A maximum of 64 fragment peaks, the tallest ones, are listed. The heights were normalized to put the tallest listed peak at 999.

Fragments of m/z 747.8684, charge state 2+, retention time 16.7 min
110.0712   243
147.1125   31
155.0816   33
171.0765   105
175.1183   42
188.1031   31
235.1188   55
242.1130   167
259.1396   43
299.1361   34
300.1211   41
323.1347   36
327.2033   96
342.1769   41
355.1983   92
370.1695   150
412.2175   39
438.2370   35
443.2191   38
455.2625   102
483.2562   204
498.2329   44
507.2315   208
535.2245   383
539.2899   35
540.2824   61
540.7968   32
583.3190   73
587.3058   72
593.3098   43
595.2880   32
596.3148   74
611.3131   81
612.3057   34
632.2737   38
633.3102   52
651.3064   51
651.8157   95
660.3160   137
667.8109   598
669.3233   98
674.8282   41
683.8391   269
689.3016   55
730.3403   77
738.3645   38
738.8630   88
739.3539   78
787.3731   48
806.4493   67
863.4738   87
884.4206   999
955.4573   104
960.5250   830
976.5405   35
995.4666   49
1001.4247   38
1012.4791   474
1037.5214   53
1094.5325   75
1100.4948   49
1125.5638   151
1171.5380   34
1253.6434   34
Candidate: GAP(ox)GAIGAPGPAGASGDR
Conf.: very likely
Chemical formula: C61H99N21O23 | Calculated mass: 1493.7223 Da | Explained intensity: 47% | Bond coverage: 10 of 17 | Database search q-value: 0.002 | Species: Rattus norvegicus | Precursor neutral mass: 1493.722 Da | Residues whose order the peaks leave open: G1-A2, P11-D17
Labelled peaks: 155.0816 int(PG) | 171.0765 int(P(ox)G) | 175.1183 y(1) | 242.1130 b(3) | 299.1361 b(4) | 342.1769 a(5) | 355.1983 int(P(ox)GAI) | 370.1695 b(5) | 412.2175 int(P(ox)GAIG) | 455.2625 a(6) | 483.2562 b(6) | 498.2329 y(12)-NH3²⁺ | 540.2824 b(7) | 583.3190 a(8) | 593.3098 b(8)-H2O | 611.3131 b(8) | 674.8282 y(16)-H2O²⁺ | 683.8391 y(16)²⁺ | 730.3403 y(8) | 738.8630 parent-H2O²⁺ | 739.3539 parent-NH3²⁺ | 787.3731 y(9) | 884.4206 y(10) | 955.4573 y(11) | 1012.4791 y(12) | 1125.5638 y(13)

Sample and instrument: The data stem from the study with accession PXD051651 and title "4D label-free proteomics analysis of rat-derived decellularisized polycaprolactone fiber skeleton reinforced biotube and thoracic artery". Taxon: Rattus norvegicus. Sample conditions: material: decellularized polycaprolactone fiber reinforced biotube. Protease used: trypsin. Measured on Orbitrap Fusion (HCD).